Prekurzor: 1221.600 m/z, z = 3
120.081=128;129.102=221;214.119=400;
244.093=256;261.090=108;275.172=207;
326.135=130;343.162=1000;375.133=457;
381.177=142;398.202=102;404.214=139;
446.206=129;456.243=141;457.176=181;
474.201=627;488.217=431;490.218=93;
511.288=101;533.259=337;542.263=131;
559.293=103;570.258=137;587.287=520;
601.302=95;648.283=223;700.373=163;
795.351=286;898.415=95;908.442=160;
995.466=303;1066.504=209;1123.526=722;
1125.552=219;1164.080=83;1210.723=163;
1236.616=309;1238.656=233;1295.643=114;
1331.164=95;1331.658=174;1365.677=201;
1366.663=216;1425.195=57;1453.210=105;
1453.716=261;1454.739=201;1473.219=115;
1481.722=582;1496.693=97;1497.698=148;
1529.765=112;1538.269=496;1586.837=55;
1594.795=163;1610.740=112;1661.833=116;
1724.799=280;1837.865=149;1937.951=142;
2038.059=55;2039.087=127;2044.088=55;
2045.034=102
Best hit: VNEMIIGGGMAYTFLKVLNNMEIGASLFDEEGAK via the M+1 peak (prob. 90%)
Modifications: none
Elemental formula: C162H257N39O51S3
Theoretical neutral mass: 3660.7878 Da
Source protein: Phosphoglycerate kinase 2 (PGK2, P07205)
Protein positions: 231-264
Neutral mass: 3661.778 Da (M+1 peak)
Assigned peaks:
120.08 → Imm-F
129.10 → y1-H2O+
214.12 → b2+
244.09 → internal-NE
261.09 → internal-EM
275.17 → y3+
326.14 → b3-NH3+
343.16 → b3+
375.13 → internal-NEM
404.21 → y4+
446.21 → y8-NH3++
457.18 → b4-NH3+
474.20 → b4+
488.22 → internal-NEMI
533.26 → y5+
559.29 → a5+
570.26 → b5-NH3+
587.29 → b5+
648.28 → y6+
700.37 → b6+
795.35 → y7+
908.44 → y8+
995.47 → y9+
1066.50 → y10+
1123.53 → y11+
1236.62 → y12+
1453.21 → y27++
1453.72 → y27++ isotope
1473.22 → y28-NH3++
1481.72 → y28++
1496.69 → y14+
1497.70 → y14+ isotope
1529.77 → y29-NH3++
1538.27 → y29++
1594.80 → y30++
1610.74 → y15+
1724.80 → y16+
1837.87 → y17+

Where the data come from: Derived from Homo sapiens. Protein cleavage by trypsin. Tandem mass spectra were obtained by HCD.